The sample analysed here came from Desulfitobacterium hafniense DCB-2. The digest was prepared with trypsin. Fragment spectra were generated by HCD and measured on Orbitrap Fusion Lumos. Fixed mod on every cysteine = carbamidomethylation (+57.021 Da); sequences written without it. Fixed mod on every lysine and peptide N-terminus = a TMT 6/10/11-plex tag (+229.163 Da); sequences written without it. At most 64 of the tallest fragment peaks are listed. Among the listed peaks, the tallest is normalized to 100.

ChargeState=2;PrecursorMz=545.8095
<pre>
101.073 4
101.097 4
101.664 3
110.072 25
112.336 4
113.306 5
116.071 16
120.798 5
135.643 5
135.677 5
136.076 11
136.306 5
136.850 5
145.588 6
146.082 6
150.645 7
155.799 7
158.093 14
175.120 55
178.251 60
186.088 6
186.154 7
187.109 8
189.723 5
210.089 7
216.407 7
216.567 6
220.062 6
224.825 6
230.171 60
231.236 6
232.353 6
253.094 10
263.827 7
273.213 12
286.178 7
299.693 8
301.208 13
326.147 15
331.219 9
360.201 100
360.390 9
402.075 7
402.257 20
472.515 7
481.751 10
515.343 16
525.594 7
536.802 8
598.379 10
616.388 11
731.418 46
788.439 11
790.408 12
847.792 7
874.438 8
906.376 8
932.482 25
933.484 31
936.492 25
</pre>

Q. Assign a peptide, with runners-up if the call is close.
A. {"ATLTDGQR": "99%"}

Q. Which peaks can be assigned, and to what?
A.
175.120  y1 +R
360.201  y3 +GQ
790.408  y7
301.208  b1 +A
402.257  b2 +T
515.343  b3 +L
616.388  b4 +T
731.418  b5 +D
788.439  b6 +G
158.093  y1-NH3
598.379  b4-H2O
273.213  a1
536.802  prec-H2O++
230.171  tag ion

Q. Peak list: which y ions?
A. y1, y3 and y7.

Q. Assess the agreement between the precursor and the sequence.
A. Error in ppm: +5.8 (calculated m/z 545.8063).

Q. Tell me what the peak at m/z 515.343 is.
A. The peak at m/z 515.343 belongs to b3, i.e. the first 3 residues (ATL), charge 1+.